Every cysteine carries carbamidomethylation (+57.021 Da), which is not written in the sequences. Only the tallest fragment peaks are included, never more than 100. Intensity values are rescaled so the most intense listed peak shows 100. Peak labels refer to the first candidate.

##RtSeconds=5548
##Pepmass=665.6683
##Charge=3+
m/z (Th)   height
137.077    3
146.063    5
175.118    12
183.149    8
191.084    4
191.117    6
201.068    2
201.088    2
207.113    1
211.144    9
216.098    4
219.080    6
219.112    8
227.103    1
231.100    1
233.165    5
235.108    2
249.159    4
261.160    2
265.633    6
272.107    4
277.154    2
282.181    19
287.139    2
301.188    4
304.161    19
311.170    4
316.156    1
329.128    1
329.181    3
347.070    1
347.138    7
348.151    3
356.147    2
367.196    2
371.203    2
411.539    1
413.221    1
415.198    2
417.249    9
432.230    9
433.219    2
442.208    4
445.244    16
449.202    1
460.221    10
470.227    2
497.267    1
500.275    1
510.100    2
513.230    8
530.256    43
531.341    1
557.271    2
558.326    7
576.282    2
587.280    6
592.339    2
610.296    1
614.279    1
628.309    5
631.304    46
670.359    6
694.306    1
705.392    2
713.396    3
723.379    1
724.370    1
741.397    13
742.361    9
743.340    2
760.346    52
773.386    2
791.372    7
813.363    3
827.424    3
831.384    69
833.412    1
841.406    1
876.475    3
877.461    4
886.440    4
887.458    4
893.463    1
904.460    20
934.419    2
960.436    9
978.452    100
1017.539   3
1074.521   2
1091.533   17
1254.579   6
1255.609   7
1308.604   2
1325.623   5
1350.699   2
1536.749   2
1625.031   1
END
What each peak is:
175.118: y1
183.149: internal IP-CO
191.084: a2
191.117: internal FA-CO
201.068: b2-H2O
201.088: internal AE
207.113: internal AY-CO
211.144: internal IP
216.098: internal SAG
219.080: b2
219.112: internal FA
227.103: internal PE
233.165: internal IF-CO
235.108: internal AY
249.159: internal YI-CO
261.160: internal IF
265.633: y4 2+
272.107: b3-H2O
277.154: internal YI
282.181: internal PLA
287.139: y2-NH3
304.161: y2
316.156: y5 2+
329.128: b4-H2O
329.181: internal SAGI
347.138: b4
356.147: internal PEE
415.198: y3-H2O
432.230: a5
442.208: b5-H2O
445.244: internal PLAY
449.202: internal FAET
460.221: b5
513.230: y4-NH3
530.256: y4
557.271: b6
558.326: internal PLAYI
614.279: y5-NH3
631.304: y5
670.359: b7
705.392: internal PLAYIF
713.396: a8
723.379: b8-H2O
741.397: b8
760.346: y6
831.384: y7
886.440: b9-H2O
904.460: b9
960.436: y8-H2O
978.452: y8
1017.539: b10
1074.521: y9-NH3
1091.533: y9
1308.604: y11-NH3
1325.623: y11
Plausible peptides: {"MSAGIPLAYIFAETPEER": "confident, 99%"}
Modified residues: none
Formula: C90H139N21O28S
Theoretical neutral mass: 1993.9819 Da
Precursor mass error: +0.6 ppm
Share of listed intensity explained: 83%
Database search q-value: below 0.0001
Protein: Protein disulfide-isomerase (SMACR_00384, A0A8S8ZR77)
Protein's organism: Sordaria macrospora
Neutral mass: 1993.983 Da
Cleavage: one end was not made by the enzyme
Residues the ladder does not order: M1-S2, A3-G4, P15-E16

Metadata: organism=Sordaria macrospora. Sample conditions: strain: R19027 (wild type); genotype: wild type; genome: PRJNA391581; material: mycelium; time: 7 days; medium: BMM liquid medium; method: trypsin digestion, pH 8. Protein digestion was performed with trypsin.